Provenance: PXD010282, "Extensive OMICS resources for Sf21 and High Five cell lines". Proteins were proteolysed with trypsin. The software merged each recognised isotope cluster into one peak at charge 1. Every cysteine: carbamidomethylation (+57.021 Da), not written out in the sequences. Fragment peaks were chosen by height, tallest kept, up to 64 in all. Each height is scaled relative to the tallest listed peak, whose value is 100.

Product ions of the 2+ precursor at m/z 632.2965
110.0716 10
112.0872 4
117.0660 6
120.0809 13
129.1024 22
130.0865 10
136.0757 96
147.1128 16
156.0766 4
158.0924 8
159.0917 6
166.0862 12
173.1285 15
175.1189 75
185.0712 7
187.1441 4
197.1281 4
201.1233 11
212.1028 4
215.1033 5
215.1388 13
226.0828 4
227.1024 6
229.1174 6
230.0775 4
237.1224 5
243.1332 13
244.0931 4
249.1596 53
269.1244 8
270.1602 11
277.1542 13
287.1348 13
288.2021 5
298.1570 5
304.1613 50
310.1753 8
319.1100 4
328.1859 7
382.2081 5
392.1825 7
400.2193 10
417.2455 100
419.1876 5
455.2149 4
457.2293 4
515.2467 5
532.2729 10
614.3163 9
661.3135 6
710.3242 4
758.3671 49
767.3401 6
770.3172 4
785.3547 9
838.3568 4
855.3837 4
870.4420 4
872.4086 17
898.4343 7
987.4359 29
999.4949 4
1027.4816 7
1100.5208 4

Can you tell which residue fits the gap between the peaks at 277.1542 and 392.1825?
Subtraction gives 115.0283, which matches the residue mass of aspartate (D) (115.0269).

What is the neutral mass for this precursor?
In daltons, 1262.578, from (m/z − 1.00728) × 2.

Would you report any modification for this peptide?
Nope.

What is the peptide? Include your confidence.
YLDNPELDER [99%]

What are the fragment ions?
Imm-R-17 at 112.0872, Imm-Y at 136.0757, y1-17 at 158.0924, y1 at 175.1189, internal LD-28 at 201.1233, internal NP at 212.1028, internal EL-28 at 215.1388, internal PE at 227.1024, internal LD at 229.1174, internal DN at 230.0775, internal EL at 243.1332, a2 at 249.1596, b2 at 277.1542, y2-17 at 287.1348, y2 at 304.1613, b3 at 392.1825, y3 at 419.1876, internal PELD at 455.2149, y4-17 at 515.2467, y4 at 532.2729, y5 at 661.3135, y6 at 758.3671, y7-17 at 855.3837, y7 at 872.4086, y8 at 987.4359, y9 at 1100.5208

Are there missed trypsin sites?
Missed cleavages: none.